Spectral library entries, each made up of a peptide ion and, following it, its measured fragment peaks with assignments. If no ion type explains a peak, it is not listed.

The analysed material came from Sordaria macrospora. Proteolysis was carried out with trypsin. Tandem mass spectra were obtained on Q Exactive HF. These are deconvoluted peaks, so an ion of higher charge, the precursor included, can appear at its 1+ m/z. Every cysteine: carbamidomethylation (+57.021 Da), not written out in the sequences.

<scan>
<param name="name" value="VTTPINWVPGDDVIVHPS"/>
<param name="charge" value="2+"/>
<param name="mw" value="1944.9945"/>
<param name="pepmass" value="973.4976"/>
<productMz>159.092 173.129 183.113 185.093 201.124 203.103 284.161 322.152 325.187 340.162 350.218 385.137 400.199 426.236 439.232 484.204 511.268 552.319 597.290 609.327 610.337 651.388 766.412 794.415 812.432 893.482 894.476 911.502 938.455 1035.513 1134.581 1320.663 1434.703 1644.849 1727.870</productMz>
<i>35 25 56 26 25 89 69 92 250 193 29 48 108 36 70 77 178 44 142 52 166 37 31 48 55 35 40 29 34 1000 208 60 126 46 37</i>
<ann>"imm(W)" "a2" "b2-H2O" "y2-H2O" "b2" "y2" "b3-H2O" "y3-H2O" "internal PIN" "y3" "internal IVH" "internal PGDD" "internal NWV" "internal TPIN" "y4" "internal PGDDV" "internal PINW" "y5" "internal PGDDVI" "b6-NH3" "internal PINWV" "y6" "y7" "b7-H2O" "b7" "b8-H2O" "b8-NH3" "b8" "y9" "y10" "y11" "y12" "y13" "y15" "y16-H2O"</ann>
</scan>
Reliability: firm

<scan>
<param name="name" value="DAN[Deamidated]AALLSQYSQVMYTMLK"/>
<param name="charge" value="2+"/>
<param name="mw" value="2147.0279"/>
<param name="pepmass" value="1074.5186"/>
<productMz>157.134 159.077 185.129 187.072 199.181 216.098 227.176 258.109 260.197 298.213 329.145 355.124 371.194 373.136 391.239 416.179 426.162 444.173 492.290 529.263 539.247 557.257 652.335 655.351 670.342 739.367 786.391 885.459 1013.520 1048.493 1100.548 1263.614 1374.643 1391.671 1460.697 1478.704 1573.783 1574.751 1591.789 1704.871 1775.909</productMz>
<i>54 322 94 155 59 74 75 319 99 51 61 148 192 155 130 49 123 342 276 90 120 364 45 316 143 34 392 205 87 45 438 460 127 228 92 1000 34 52 626 237 158</i>
<ann>"internal AL-CO" "a2" "internal AL" "b2" "internal LL-CO" "internal SQ" "internal LL" "internal AN[Deamidated]A" "y2" "internal ALL" "internal AN[Deamidated]AA" "b4-H2O" "internal N[Deamidated]AAL" "b4" "y3" "a5" "b5-H2O" "b5" "y4" "a6" "b6-H2O" "b6" "b7-H2O" "y5" "b7" "b8-H2O" "y6" "y7" "y8" "b10" "y9" "y10" "y11-NH3" "y11" "y12-H2O" "y12" "y13-H2O" "y13-NH3" "y13" "y14" "y15"</ann>
</scan>
Reliability: good